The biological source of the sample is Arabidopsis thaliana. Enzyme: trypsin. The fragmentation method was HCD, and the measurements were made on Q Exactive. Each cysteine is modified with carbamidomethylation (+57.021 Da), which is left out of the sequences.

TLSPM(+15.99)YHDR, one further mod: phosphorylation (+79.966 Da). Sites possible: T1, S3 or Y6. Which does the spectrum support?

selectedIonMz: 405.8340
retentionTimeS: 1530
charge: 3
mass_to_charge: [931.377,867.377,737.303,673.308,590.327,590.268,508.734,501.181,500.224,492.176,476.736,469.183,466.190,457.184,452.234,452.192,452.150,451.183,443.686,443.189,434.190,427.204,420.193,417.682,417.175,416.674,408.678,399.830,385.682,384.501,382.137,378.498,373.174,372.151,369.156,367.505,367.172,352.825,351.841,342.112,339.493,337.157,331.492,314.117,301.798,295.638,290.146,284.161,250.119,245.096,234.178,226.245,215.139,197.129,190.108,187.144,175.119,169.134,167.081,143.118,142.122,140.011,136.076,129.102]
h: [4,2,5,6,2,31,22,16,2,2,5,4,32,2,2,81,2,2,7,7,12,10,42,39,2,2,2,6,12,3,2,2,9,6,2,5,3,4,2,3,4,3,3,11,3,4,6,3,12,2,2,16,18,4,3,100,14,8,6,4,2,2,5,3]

Looking at b2+ at 215.139 and y7++ at 501.181, the match is with S3, not with T1. Judged by y6++ at 417.682, y4+ at 590.268 and y5+ at 737.303, the fit is to S3 and not to Y6. The modification lies on S3, hence TLS(+79.97)PM(+15.99)YHDR.

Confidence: 0.99
Annotated peaks: immonium Y = 136.076; y1+ = 175.119; a2+ = 187.144; b2-H2O+ = 197.129; b2+ = 215.139; int PM(+15.99) = 245.096; b3-H3PO4+ = 284.161; y2+ = 290.146; y4++ = 295.638; y5-CH4SO++ = 337.157; y5++ = 369.156; y8+++ = 372.151; p-H3PO4+++ = 373.174; b3+ = 382.137; p-CH4SO+++ = 384.501; y6-CH4SO++ = 385.682; p-H2O+++ = 399.830; y6-H2O++ = 408.678; y6++ = 417.682; y3+ = 427.204; y7-H3PO4++ = 452.192; y7-CH4SO++ = 469.183; y7-H2O++ = 492.176; y7++ = 501.181; y8-H3PO4++ = 508.734; y4+ = 590.268; y5-CH4SO+ = 673.308; y5+ = 737.303